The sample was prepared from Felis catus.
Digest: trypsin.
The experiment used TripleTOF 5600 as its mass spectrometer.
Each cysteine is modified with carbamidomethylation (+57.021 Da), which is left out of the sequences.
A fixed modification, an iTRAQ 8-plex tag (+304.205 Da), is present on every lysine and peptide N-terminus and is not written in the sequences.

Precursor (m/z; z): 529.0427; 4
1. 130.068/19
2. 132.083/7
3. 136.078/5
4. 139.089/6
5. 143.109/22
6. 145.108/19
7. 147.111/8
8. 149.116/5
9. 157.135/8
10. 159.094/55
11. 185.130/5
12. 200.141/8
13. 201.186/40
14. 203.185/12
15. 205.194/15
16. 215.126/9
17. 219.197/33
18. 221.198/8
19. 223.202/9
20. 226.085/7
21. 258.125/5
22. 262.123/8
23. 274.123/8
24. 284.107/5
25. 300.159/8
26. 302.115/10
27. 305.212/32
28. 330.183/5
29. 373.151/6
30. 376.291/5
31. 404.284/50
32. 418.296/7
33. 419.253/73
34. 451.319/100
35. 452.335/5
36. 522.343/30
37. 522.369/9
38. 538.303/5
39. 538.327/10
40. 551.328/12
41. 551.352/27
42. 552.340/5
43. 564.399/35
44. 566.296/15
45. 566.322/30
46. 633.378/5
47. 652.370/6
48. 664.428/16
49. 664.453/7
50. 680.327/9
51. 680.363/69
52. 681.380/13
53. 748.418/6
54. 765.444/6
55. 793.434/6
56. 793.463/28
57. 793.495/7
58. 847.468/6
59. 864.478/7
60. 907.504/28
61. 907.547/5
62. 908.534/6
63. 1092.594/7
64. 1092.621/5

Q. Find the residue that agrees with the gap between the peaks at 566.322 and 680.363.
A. The separation is 114.041, consistent with asparagine (N) at residue mass 114.043.

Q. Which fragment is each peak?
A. 451.319 [y1] | 419.253 [b1] | 566.322 [b2] | 680.363 [b3] | 864.478 [b5] | 1092.594 [b7] | 633.378 [y3-NH3] | 847.468 [b5-NH3] | 538.327 [a2] | 652.370 [a3] | 373.151 [internal-DWA] | 159.094 [immonium W] | 305.212 [whole tag]

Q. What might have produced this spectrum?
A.
1) NFNIALDWANQAK (prob. 0.99)